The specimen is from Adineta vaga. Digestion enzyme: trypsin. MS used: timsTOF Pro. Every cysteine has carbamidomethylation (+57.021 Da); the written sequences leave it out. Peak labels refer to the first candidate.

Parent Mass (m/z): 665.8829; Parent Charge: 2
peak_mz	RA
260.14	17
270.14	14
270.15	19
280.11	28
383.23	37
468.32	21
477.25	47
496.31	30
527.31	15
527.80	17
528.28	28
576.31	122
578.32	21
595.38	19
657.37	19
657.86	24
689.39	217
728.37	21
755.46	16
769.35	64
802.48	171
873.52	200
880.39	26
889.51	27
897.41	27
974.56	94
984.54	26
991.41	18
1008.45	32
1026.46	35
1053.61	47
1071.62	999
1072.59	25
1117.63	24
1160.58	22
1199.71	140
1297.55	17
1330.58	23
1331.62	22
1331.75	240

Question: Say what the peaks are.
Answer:
260.14	b2
270.14	internal PTA
383.23	internal PTAL
477.25	y4
496.31	internal PTALL
527.31	y10-H2O(2+)
527.80	y10-NH3(2+)
576.31	y5
595.38	internal PTALLV
657.37	precursor-NH3(2+)
689.39	y6
802.48	y7
873.52	y8
974.56	y9
1053.61	y10-H2O
1071.62	y10
1199.71	y11

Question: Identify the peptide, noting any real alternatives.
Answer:
#1 MKPTALLVNTSR (0.99)

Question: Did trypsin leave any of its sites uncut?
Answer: The peptide contains none.